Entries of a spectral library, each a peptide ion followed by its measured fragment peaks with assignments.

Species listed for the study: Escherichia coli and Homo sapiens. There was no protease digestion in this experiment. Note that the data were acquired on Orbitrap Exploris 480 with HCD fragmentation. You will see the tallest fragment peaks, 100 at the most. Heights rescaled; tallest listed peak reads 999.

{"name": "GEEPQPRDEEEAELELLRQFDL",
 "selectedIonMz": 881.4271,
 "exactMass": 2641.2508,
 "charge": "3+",
 "masses": [110.071, 118.999, 120.081, 129.102, 130.066, 132.102, 134.993, 136.076, 136.989, 141.066, 143.118, 159.077, 159.092, 166.966, 167.020, 171.113, 173.092, 173.129, 183.114, 183.149, 187.071, 187.143, 197.128, 201.087, 201.124, 211.145, 215.139, 226.119, 229.119, 242.151, 243.134, 247.129, 263.103, 268.979, 270.976, 316.117, 504.039, 506.037, 506.271, 526.736, 547.262, 591.256, 660.351, 678.358, 684.288, 690.906, 748.809, 754.941, 759.928, 773.437, 791.447, 805.354, 836.470, 838.138, 863.060, 873.470, 874.479, 876.167, 885.000, 885.504, 893.003, 902.475, 904.526, 943.537, 967.509, 969.517, 976.495, 981.438, 986.489, 1011.541, 1015.550, 1033.572, 1051.551, 1052.033, 1052.515, 1061.020, 1098.546, 1111.053, 1125.043, 1125.541, 1146.655, 1164.079, 1170.622, 1171.097, 1181.523, 1184.580, 1198.574, 1203.558, 1204.566, 1207.658, 1256.085, 1257.063, 1275.702, 1296.553, 1308.717, 1330.696, 1367.563, 1496.623, 1497.605, 1631.943],
 "heights": [636, 140, 999, 901, 141, 312, 796, 826, 166, 134, 124, 322, 401, 121, 873, 127, 153, 185, 149, 175, 536, 149, 181, 145, 316, 147, 222, 398, 229, 163, 287, 366, 130, 164, 132, 126, 353, 360, 173, 124, 159, 192, 168, 625, 189, 174, 252, 225, 147, 253, 562, 126, 467, 180, 731, 123, 825, 121, 157, 188, 190, 261, 494, 203, 128, 153, 153, 164, 153, 389, 228, 635, 135, 147, 185, 371, 200, 123, 288, 443, 334, 323, 136, 147, 147, 255, 373, 125, 152, 146, 388, 312, 137, 177, 123, 143, 153, 248, 208, 154],
 "ann": ["", "", "imm(F)", "", "", "y1", "", "", "", "", "", "a2", "", "", "", "", "", "", "", "", "b2", "", "", "", "", "", "", "", "y2-H2O", "", "", "y2", "", "", "", "b3", "", "", "", "", "int(RQFD)", "", "y5-H2O", "y5", "b12++", "", "b13++", "", "", "y6-H2O", "y6", "b14++", "", "", "", "", "", "", "", "", "", "", "y7", "", "", "", "", "", "", "", "y8-H2O", "y8", "", "", "", "b18++", "", "", "b19++", "b19++ isotope", "y9", "y19++", "", "", "", "", "b20++", "", "", "", "b21++", "", "y10", "b11", "", "", "b12", "b13", "", ""]}
Posterior probability: 99%

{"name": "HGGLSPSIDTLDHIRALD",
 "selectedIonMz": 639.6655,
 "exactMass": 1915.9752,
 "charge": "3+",
 "masses": [110.072, 115.087, 120.081, 129.103, 132.102, 136.076, 141.102, 143.118, 157.097, 157.134, 159.092, 159.113, 167.020, 167.096, 169.098, 169.134, 171.113, 173.129, 183.150, 185.093, 186.124, 187.108, 187.144, 195.089, 197.128, 199.108, 201.124, 211.144, 215.140, 226.119, 228.135, 229.118, 249.161, 252.109, 276.135, 315.169, 337.199, 362.709, 365.193, 413.203, 420.221, 424.742, 434.215, 452.226, 474.271, 483.239, 517.299, 527.289, 533.947, 534.280, 557.626, 558.293, 587.353, 594.287, 595.325, 618.301, 628.350, 633.663, 633.999, 636.311, 689.383, 706.402, 709.911, 711.883, 714.387, 720.415, 724.411, 726.407, 727.394, 731.392, 733.391, 736.402, 744.382, 749.400, 767.904, 776.911, 781.420, 785.444, 792.433, 792.933, 809.445, 820.456, 830.438, 839.438, 848.469, 854.876, 864.422, 874.463, 875.465, 890.471, 917.969, 918.470, 947.468, 952.525, 965.467, 986.513, 1053.572, 1168.597, 1193.587, 1465.763],
 "heights": [999, 42, 519, 732, 100, 495, 58, 57, 53, 43, 60, 123, 63, 48, 55, 44, 43, 86, 135, 71, 42, 121, 85, 290, 43, 41, 81, 68, 47, 41, 69, 78, 43, 62, 88, 56, 56, 111, 102, 102, 49, 72, 140, 252, 134, 45, 42, 101, 56, 62, 53, 60, 169, 64, 55, 193, 42, 78, 103, 290, 124, 40, 52, 55, 61, 46, 351, 56, 47, 51, 164, 50, 41, 89, 41, 83, 69, 46, 62, 74, 47, 40, 50, 403, 64, 68, 158, 69, 115, 71, 41, 56, 71, 134, 70, 41, 137, 186, 61, 55],
 "ann": ["imm(H)", "", "", "", "", "", "", "int(GL-CO)", "int(SP-CO)", "", "", "", "", "", "", "", "int(GL)", "int(LS-CO)", "", "int(SP)", "", "", "int(TL-CO)", "b2", "int(TL-H2O)", "", "int(LS)", "", "int(TL)", "", "int(GGL)", "y2-H2O", "", "b3", "", "int(GGLS)", "a4", "y6++", "b4", "int(PSID)", "y7++", "", "b5-H2O", "b5", "y4", "b10++", "", "y9++", "", "", "", "", "y5", "", "", "b7-H2O", "", "p-H2O+++", "p-NH3+++", "b7", "", "y6-H2O", "", "", "", "", "y6", "", "", "b8-H2O", "y13++", "", "", "b8", "y14-H2O++", "y14++", "", "", "", "", "", "", "", "y7", "", "", "b9", "", "", "y17++", "", "", "b10-H2O", "y8", "b10", "", "y9", "y10", "b12", "y13"]}
Posterior probability: 99%